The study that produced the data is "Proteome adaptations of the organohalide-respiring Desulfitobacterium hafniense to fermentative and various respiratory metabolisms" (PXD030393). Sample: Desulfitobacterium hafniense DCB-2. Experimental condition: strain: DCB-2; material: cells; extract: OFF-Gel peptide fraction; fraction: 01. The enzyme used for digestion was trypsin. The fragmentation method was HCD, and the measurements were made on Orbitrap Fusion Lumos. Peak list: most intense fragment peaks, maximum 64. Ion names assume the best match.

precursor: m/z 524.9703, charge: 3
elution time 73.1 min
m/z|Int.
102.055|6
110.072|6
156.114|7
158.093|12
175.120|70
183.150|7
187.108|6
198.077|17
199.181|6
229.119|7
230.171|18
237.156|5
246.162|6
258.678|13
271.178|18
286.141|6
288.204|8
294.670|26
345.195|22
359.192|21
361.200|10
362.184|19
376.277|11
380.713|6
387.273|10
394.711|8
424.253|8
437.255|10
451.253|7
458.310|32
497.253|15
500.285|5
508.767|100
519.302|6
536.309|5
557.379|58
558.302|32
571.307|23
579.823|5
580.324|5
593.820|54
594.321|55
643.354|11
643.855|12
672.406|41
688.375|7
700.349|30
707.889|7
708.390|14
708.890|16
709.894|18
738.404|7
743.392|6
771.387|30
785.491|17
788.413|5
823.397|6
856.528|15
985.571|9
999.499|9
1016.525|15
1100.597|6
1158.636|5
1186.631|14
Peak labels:
y1	175.120
y2	288.204
y3	387.273
y4	458.310
y5	557.379
y6	672.406
y7	785.491
y8	856.528
y9	985.571
y10	1100.597
b2²⁺	237.156
b3²⁺	294.670
b4²⁺	359.192
b5	788.413
b5²⁺	394.711
b6²⁺	451.253
b7	1016.525
b7²⁺	508.767
b8²⁺	558.302
b9	1186.631
b9²⁺	593.820
b10²⁺	643.354
y1-NH3	158.093
y2-NH3	271.178
b3-NH3	571.307
b4-NH3	700.349
b5-NH3	771.387
b7-NH3	999.499
a9	1158.636
int(LD)	229.119
int(DVA)	286.141
Imm-E	102.055
tag ion	230.171
b9²⁺ iso1	594.321
b10²⁺ iso1	643.855
Likeliest peptide: (tmt)-SRDEALDVAVIR
Confidence: 99%
Modified residues: a TMT 6/10/11-plex tag on the N-terminus | Formula: C64[13C]4H118N19[15N]O22 | Monoisotopic mass: 1571.8834 Da | Error: +3.6 ppm | Share of listed intensity explained: 74% | Protein match: Cobyric acid synthase (cobQ, B8G242) | Organism: Desulfitobacterium hafniense | Neutral mass: 1571.889 Da | Residues whose order the peaks leave open: S1-R2